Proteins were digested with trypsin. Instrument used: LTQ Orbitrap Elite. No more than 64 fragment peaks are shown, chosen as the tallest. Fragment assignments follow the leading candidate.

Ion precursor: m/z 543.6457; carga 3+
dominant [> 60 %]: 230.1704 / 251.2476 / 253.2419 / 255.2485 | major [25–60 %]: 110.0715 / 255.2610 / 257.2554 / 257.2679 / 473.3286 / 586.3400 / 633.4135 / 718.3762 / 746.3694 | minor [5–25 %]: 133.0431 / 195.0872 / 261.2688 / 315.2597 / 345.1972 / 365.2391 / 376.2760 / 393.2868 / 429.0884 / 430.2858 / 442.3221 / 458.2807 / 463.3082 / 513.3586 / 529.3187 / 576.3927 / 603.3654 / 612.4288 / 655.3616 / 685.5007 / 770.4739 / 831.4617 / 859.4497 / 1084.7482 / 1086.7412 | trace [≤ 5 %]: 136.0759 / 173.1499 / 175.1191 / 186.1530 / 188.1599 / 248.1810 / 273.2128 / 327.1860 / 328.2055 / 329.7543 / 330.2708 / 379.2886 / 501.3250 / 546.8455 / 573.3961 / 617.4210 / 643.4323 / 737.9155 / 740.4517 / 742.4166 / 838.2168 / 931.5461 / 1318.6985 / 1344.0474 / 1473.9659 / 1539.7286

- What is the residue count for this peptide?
  Residue count: 11.

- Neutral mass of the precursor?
  By the relation M = (m/z − 1.00728) × 3, M is 1627.915 Da.

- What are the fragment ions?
    230.1704 tag ion
  110.0715 H immonium
  746.3694 b5
  633.4135 y4
  718.3762 a5
  586.3400 b4
  376.2760 y1
  463.3082 y2
  529.3187 b3
  458.2807 b2
  133.0431 C(cam) immonium
  770.4739 y5
  576.3927 y3
  345.1972 b1
  859.4497 b6
  831.4617 a6
  430.2858 a2
  501.3250 a3

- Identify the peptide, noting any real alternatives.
  [TMT6plex]-DLAGC[Carbamidomethyl]IHGLSK[TMT6plex]
How sure: 99%

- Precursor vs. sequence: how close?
  With a calculated m/z of 543.6447, the error comes to +1.9 ppm.